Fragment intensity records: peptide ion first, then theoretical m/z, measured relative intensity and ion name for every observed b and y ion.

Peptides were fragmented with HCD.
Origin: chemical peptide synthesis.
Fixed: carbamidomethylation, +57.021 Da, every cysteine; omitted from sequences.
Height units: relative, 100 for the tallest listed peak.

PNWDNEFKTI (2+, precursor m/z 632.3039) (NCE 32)
132.102, 28 <y1>
212.103, 100 <b2>
233.150, 59 <y2>
361.245, 29 <y3>
398.182, 19 <b3>
508.313, 14 <y4>
513.209, 32 <b4>
566.757, 16 <b9(2+)>
627.252, 10 <b5>
637.356, 3 <y5>
751.398, 11 <y6>
756.295, 25 <b6>
866.425, 12 <y7>
903.363, 18 <b7>
1031.458, 9 <b8>
1052.505, 18 <y8>
1166.548, 19 <y9>

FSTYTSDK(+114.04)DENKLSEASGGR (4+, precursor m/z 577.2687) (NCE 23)
188.601, 3 <y4(2+)>
235.108, 28 <b2>
289.162, 9 <y3>
376.194, 27 <y4>
447.231, 17 <y5>
502.250, 8 <y13(3+)>
540.592, 7 <y14(3+)>
569.603, 11 <y15(3+)>
574.289, 12 <y11(2+)>
576.274, 9 <y6>
603.285, 25 <y16(3+)>
620.615, 4 <b15(3+)>
631.802, 21 <y12(2+)>
644.294, 8 <b16(3+)>
657.640, 43 <y17(3+)>
663.306, 20 <y7>
691.322, 100 <y18(3+)>
720.333, 72 <y19(3+)>
752.871, 7 <y13(2+)>
776.390, 5 <y8>
853.901, 13 <y15(2+)>
904.424, 29 <y16(2+)>
930.418, 5 <b15(2+)>
985.956, 5 <y17(2+)>

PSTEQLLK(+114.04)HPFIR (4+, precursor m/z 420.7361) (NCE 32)
175.119, 13 <y1>
185.092, 9 <b2>
266.666, 41 <y4(2+)>
286.140, 8 <b3>
288.203, 9 <y2>
335.195, 13 <y5(2+)>
415.182, 21 <b4>
435.271, 27 <y3>
456.264, 25 <y6(2+)>
512.806, 23 <y7(2+)>
532.324, 100 <y4>
543.241, 18 <b5>
569.348, 8 <y8(2+)>
633.378, 1 <y9(2+)>
656.325, 4 <b6>
669.383, 44 <y5>
911.521, 5 <y6>
1024.605, 1 <y7>

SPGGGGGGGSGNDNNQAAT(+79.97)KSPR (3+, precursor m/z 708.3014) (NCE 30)
175.119, 9 <y1>
185.092, 63 <b2>
242.114, 44 <b3>
272.172, 37 <y2>
299.135, 41 <b4>
356.156, 14 <b5>
359.204, 42 <y3>
405.697, 10 <y7(2+)>
413.178, 14 <b6>
470.199, 9 <b7>
487.299, 29 <y4>
527.221, 10 <b8>
583.769, 15 <y10(2+)>
584.242, 14 <b9>
641.283, 28 <y11(2+)>
668.313, 9 <y5>
726.815, 10 <y13(2+)>
770.331, 19 <y14(2+)>
798.842, 19 <y15(2+)>
810.387, 18 <y7>
827.352, 26 <y16(2+)>
855.863, 29 <y17(2+)>
884.374, 46 <y18(2+)>
912.885, 60 <y19(2+)>
926.366, 9 <b21(2+)>
941.395, 40 <y20(2+)>
969.906, 100 <y21(2+)>
1071.409, 9 <b14>

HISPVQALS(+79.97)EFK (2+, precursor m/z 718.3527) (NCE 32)
147.113, 20 <y1>
251.150, 100 <b2>
294.181, 16 <y2>
338.182, 22 <b3>
367.203, 3 <b7(2+)>
534.303, 5 <b5>
590.222, 3 <y4>
662.362, 9 <b6>
733.399, 5 <b7>
846.483, 4 <b8>
1098.523, 7 <y9>
1185.555, 13 <y10>

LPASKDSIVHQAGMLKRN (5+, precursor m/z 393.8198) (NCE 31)
133.061, 4 <y1>
211.144, 4 <b2>
249.158, 1 <b5(2+)>
265.674, 11 <y4(2+)>
289.162, 19 <y2>
331.194, 3 <y5(2+)>
350.187, 3 <b7(2+)>
352.191, 39 <y9(3+)>
359.705, 11 <y6(2+)>
369.213, 1 <b4>
385.213, 19 <y10(3+)>
395.224, 19 <y7(2+)>
406.729, 3 <b8(2+)>
417.257, 60 <y3>
422.908, 5 <y11(3+)>
451.919, 11 <y12(3+)>
459.253, 41 <y8(2+)>
490.261, 12 <y13(3+)>
527.782, 100 <y9(2+)>
530.341, 42 <y4>
532.959, 20 <y14(3+)>
561.970, 28 <y15(3+)>
577.317, 45 <y10(2+)>
585.649, 26 <y16(3+)>
612.335, 3 <b6>
633.859, 10 <y11(2+)>
661.381, 12 <y5>
677.375, 21 <y12(2+)>
699.367, 14 <b7>
718.403, 45 <y6>
734.888, 42 <y13(2+)>
789.440, 50 <y7>
798.936, 5 <y14(2+)>
917.499, 36 <y8>
1054.557, 7 <y9>
1153.626, 2 <y10>

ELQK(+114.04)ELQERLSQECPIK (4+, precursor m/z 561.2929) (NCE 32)
147.113, 24 <y1>
243.134, 7 <b2>
260.197, 4 <y2>
357.250, 25 <y3>
371.193, 4 <b3>
517.280, 18 <y4>
565.803, 9 <y9(2+)>
624.660, 6 <y14(3+)>
630.324, 38 <y10(2+)>
646.323, 16 <y5>
667.346, 7 <y15(3+)>
694.354, 100 <y11(2+)>
742.373, 9 <b5>
750.896, 55 <y12(2+)>
774.381, 5 <y6>
815.417, 23 <y13(2+)>
861.413, 9 <y7>
936.486, 4 <y14(2+)>
974.498, 6 <y8>
1112.558, 5 <b8>

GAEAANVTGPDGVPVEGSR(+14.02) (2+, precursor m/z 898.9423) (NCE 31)
129.066, 5 <b2>
189.135, 3 <y1>
258.108, 9 <b3>
329.146, 10 <b4>
333.188, 11 <y3>
400.183, 9 <b5>
462.231, 5 <y4>
513.764, 2 <y10(2+)>
514.226, 6 <b6>
561.299, 1 <y5>
592.799, 2 <y12(2+)>
613.294, 16 <b7>
658.352, 62 <y6>
714.342, 6 <b8>
757.420, 3 <y7>
771.363, 4 <b9>
814.442, 32 <y8>
929.469, 3 <y9>
1026.521, 40 <y10>
1083.543, 66 <y11>
1139.533, 2 <b13>
1184.591, 100 <y12>
1283.659, 14 <y13>
1397.702, 13 <y14>
1468.739, 3 <y15>

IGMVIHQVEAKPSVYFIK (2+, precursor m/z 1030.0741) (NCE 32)
147.113, 18 <y1>
171.113, 5 <b2>
260.197, 20 <y2>
302.153, 49 <b3>
401.222, 61 <b4>
407.265, 33 <y3>
514.306, 11 <b5>
570.329, 38 <y4>
651.365, 55 <b6>
669.397, 8 <y5>
695.879, 5 <b13(2+)>
704.895, 6 <y12(2+)>
745.413, 3 <b14(2+)>
756.429, 6 <y6>
773.425, 75 <y13(2+)>
779.423, 69 <b7>
826.945, 11 <b15(2+)>
829.967, 29 <y14(2+)>
853.482, 100 <y7>
878.492, 57 <b8>
879.501, 8 <y15(2+)>
900.479, 21 <b16(2+)>
945.021, 4 <y16(2+)>
957.021, 10 <b17(2+)>
973.532, 14 <y17(2+)>
981.577, 21 <y8>
1007.534, 45 <b9>
1052.614, 29 <y9>
1078.571, 59 <b10>
1181.656, 47 <y10>
1206.666, 40 <b11>
1280.725, 72 <y11>
1390.751, 12 <b13>
1408.783, 39 <y12>
1489.820, 8 <b14>
1545.842, 70 <y13>
1652.883, 11 <b15>
1658.927, 14 <y14>
1799.951, 3 <b16>

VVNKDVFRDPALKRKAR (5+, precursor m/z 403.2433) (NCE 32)
175.119, 5 <y1>
199.144, 4 <b2>
313.879, 24 <y8(3+)>
329.727, 5 <y5(2+)>
374.251, 3 <y3>
386.269, 15 <y6(2+)>
404.255, 2 <y10(3+)>
421.788, 20 <y7(2+)>
453.277, 15 <y11(3+)>
470.314, 100 <y8(2+)>
486.300, 27 <y12(3+)>
524.642, 41 <y13(3+)>
527.828, 3 <y9(2+)>
537.291, 8 <b9(2+)>
556.309, 2 <b5>
567.341, 41 <y14(3+)>
605.355, 48 <y15(3+)>

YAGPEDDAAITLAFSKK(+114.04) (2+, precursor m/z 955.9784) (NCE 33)
235.108, 14 <b2>
261.156, 41 <y1>
292.129, 9 <b3>
389.251, 53 <y2>
476.283, 73 <y3>
518.225, 6 <b5>
623.351, 57 <y4>
633.251, 4 <b6>
694.388, 62 <y5>
748.278, 4 <b7>
807.472, 37 <y6>
810.417, 15 <y14(2+)>
819.316, 6 <b8>
838.928, 15 <y15(2+)>
874.447, 8 <y16(2+)>
908.520, 100 <y7>
1003.437, 5 <b10>
1021.604, 48 <y8>
1092.641, 43 <y9>
1104.484, 3 <b11>
1163.678, 23 <y10>
1278.705, 19 <y11>
1393.732, 20 <y12>
1522.775, 7 <y13>
1619.828, 4 <y14>
1676.849, 4 <y15>

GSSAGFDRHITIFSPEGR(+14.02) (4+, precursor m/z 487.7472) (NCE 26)
145.061, 7 <b2>
236.629, 85 <y4(2+)>
246.156, 23 <y2>
280.145, 6 <y5(2+)>
375.199, 33 <y3>
472.251, 100 <y4>
514.749, 10 <b10(2+)>
549.286, 2 <y14(3+)>
559.283, 20 <y5>
565.273, 42 <b11(2+)>
572.965, 2 <y15(3+)>
601.976, 16 <y16(3+)>
621.815, 45 <b12(2+)>
695.349, 34 <b13(2+)>
706.352, 9 <y6>
738.865, 23 <b14(2+)>
915.407, 2 <b9>
1028.491, 2 <b10>

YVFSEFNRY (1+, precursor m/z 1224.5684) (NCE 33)
263.139, 16 <b2>
338.182, 5 <y2>
410.207, 8 <b3>
452.225, 4 <y3>
497.239, 4 <b4>
599.294, 19 <y4>
626.282, 5 <b5>
728.336, 4 <y5>
773.350, 3 <b6>
815.368, 3 <y6>
887.393, 1 <b7>
962.437, 3 <y7>
1043.495, 13 <b8>
1061.505, 100 <y8>

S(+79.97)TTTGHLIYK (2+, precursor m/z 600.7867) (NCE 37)
147.113, 68 <y1>
269.053, 2 <b2>
310.176, 100 <y2>
337.205, 2 <y5(2+)>
365.716, 5 <y6(2+)>
416.240, 6 <y7(2+)>
423.260, 18 <y3>
466.764, 5 <y8(2+)>
536.344, 15 <y4>
665.229, 4 <b6>
673.403, 11 <y5>
730.425, 33 <y6>
778.313, 3 <b7>
831.472, 32 <y7>
932.520, 12 <y8>